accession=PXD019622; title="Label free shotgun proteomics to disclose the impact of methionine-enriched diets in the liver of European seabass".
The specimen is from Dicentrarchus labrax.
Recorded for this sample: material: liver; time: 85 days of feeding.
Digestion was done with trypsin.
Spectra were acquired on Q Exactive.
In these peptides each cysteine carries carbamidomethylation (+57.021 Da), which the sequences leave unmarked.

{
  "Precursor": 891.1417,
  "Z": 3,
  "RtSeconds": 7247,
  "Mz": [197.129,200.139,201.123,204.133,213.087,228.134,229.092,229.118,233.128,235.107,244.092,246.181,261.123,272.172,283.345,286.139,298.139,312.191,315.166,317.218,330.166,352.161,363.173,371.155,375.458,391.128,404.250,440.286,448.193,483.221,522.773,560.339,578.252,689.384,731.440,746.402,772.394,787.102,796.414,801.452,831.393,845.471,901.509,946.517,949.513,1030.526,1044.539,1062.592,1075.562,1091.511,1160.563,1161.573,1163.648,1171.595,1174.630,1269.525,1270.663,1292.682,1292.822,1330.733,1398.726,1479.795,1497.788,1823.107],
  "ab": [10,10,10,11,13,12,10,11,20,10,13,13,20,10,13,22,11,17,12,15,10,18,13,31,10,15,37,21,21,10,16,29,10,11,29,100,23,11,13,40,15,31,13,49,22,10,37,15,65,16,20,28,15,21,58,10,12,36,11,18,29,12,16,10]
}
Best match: KPTLPYTPGTDVAGVVETVGEGVSAVK
Certainty: confident
Runners-up: nothing close
Error: -3.1 ppm | Share of listed intensity explained: 57% | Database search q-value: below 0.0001 | From protein: Enoyl reductase (ER) domain-containing protein (cryz, A0A8P4GK09) | Organism: Dicentrarchus labrax | Neutral mass: 2670.403 Da | Stretches of unproven order: K1-L4, P5-T7, P8-D11, A13-G14, G22-V23, V26-K27
Peak assignments: 246.181: y2 | 317.218: y3 | 404.250: y4 | 560.339: y6 | 689.384: y7 | 746.402: y8 | 845.471: y9 | 946.517: y10 | 1075.562: y11 | 1174.630: y12 | 440.286: b4 | 801.452: b7 | 1171.595: b11 | 1270.663: b12 | 1398.726: b14 | 1497.788: b15 | 1479.795: b15-H2O | 201.123: int. TV | 228.134: int. VAG | 229.118: int. VE | 233.128: int. PY-CO | 244.092: int. GEG | 261.123: int. PY | 286.139: int. DVA | 312.191: int. PTL | 315.166: int. GVSA | 330.166: int. VET | 371.155: int. PGTD